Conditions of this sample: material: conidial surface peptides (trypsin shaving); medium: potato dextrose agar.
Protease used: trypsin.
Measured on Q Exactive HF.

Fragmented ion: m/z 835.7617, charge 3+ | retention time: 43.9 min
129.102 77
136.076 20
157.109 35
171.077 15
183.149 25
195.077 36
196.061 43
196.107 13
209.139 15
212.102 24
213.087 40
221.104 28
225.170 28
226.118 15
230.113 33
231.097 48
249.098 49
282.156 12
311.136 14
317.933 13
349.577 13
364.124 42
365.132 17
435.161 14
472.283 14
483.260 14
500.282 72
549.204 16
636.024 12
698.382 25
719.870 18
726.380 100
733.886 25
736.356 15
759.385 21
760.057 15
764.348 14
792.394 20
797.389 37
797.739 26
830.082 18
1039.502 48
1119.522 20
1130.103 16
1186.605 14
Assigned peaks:
mz,ion
230.11,y(2) +NP
733.89,y(13)++
500.28,b(4)
726.38,b(6) +PE
1039.50,b(9) +PTD
212.10,y(2)-H2O
213.09,y(2)-NH3
483.26,b(4)-NH3
1186.61,b(21)-H2O++
472.28,a(4)
698.38,a(6)
830.08,prec-NH3+++
Ranked matches:
- RITEPEPTDREREPLLNSAANP - 60%
- something else - 40%